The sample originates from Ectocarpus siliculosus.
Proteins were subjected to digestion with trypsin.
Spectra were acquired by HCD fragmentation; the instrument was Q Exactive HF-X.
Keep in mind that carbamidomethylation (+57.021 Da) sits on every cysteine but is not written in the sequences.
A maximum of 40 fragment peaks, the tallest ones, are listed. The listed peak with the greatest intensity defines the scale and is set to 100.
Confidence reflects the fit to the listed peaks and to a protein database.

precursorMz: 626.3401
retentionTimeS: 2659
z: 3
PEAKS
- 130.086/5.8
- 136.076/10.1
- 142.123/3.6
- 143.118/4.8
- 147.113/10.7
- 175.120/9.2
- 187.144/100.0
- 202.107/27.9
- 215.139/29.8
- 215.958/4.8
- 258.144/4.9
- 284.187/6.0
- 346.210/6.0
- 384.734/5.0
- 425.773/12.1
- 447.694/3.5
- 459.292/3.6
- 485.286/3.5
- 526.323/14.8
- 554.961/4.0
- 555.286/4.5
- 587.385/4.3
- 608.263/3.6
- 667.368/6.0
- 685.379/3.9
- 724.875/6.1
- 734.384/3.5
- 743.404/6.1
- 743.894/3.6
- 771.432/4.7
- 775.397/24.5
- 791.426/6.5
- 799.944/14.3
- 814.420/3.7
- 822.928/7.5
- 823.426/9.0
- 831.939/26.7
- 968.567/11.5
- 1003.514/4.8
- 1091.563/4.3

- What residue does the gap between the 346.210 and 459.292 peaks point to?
  It works out to 113.082, which fits leucine or isoleucine (L/I) (residue mass 113.084).

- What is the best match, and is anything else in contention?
  TILTDNKELM(ox)DKLAQK
Estimated probability: 0.99

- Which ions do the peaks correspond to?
  187.14 -> a(2) | 215.14 -> b(2) | 831.94 -> y(14)²⁺ | 775.40 -> y(13)²⁺ | 799.94 -> y(14)-CH4SO²⁺ | 147.11 -> y(1) | 823.43 -> y(14)-NH3²⁺ | 822.93 -> y(14)-H2O²⁺ | 724.88 -> y(12)²⁺ | 346.21 -> y(3) | 667.37 -> y(11)²⁺ | 130.09 -> y(1)-NH3 | 258.14 -> y(2)-NH3 | 1091.56 -> y(9) | 587.39 -> y(5) | 554.96 -> y(14)³⁺ | 685.38 -> y(6)-NH3 | 459.29 -> y(4)